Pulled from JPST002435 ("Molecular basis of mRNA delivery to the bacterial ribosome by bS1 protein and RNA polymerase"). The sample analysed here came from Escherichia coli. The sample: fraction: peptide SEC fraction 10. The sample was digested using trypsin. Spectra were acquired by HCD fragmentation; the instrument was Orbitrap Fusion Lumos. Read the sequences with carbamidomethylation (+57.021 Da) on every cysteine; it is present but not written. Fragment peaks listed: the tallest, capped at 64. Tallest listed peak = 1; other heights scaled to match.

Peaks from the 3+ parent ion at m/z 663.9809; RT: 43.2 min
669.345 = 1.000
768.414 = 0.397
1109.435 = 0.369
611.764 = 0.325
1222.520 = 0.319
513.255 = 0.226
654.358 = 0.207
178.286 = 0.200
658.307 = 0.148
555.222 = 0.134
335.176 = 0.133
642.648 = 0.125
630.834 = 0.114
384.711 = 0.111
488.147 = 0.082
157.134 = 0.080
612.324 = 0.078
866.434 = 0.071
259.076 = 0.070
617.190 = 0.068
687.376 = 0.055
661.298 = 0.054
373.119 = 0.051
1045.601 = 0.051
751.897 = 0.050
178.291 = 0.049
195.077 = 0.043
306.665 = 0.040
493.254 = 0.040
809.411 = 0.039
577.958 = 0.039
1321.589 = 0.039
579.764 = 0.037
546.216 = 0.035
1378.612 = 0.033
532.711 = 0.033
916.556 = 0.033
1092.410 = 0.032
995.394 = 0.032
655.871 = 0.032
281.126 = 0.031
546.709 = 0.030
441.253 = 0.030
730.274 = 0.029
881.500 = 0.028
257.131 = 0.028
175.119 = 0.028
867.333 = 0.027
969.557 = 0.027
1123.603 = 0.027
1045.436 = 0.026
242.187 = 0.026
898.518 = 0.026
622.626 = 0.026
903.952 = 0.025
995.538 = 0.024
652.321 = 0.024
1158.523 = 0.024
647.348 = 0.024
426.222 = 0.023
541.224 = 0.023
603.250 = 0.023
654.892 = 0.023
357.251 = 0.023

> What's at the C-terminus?
Arginine (R).

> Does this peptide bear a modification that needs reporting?
The answer is yes: cyclisation to pyroglutamate on the N-terminus and oxidation on M2.

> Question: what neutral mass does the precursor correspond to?
Result 1988.921 Da; calc: (m/z − 1.00728) × 3.

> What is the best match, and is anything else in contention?
[-17.0265]-QM[+15.9949]NDEIHQNLVGVSNHR 0.99

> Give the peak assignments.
[(175.119, "y1+"), (195.077, "b2-CH4SO+"), (257.131, "y4++"), (259.076, "b2+"), (306.665, "y5++"), (335.176, "y6++"), (373.119, "b3+"), (384.711, "y7++"), (426.222, "y3+"), (441.253, "y8++"), (488.147, "b4+"), (493.254, "internal-IHQN"), (513.255, "y4+"), (546.216, "b9-H2O++"), (546.709, "b9-NH3++"), (555.222, "b9++"), (577.958, "y15+++"), (603.250, "b10-NH3++"), (611.764, "b10++"), (612.324, "y5+"), (617.190, "b5+"), (630.834, "y11++"), (642.648, "parent-CH4SO+++"), (652.321, "y6-NH3+"), (658.307, "parent-NH3+++"), (661.298, "b11++"), (669.345, "y6+"), (687.376, "y12++"), (730.274, "b6+"), (751.897, "y13++"), (768.414, "y7+"), (809.411, "y14++"), (866.434, "y15++"), (867.333, "b7+"), (881.500, "y8+"), (995.394, "b8+"), (995.538, "y9+"), (1045.436, "b9-CH4SO+"), (1092.410, "b9-NH3+"), (1109.435, "b9+"), (1123.603, "y10+"), (1158.523, "b10-CH4SO+"), (1222.520, "b10+"), (1321.589, "b11+"), (1378.612, "b12+")]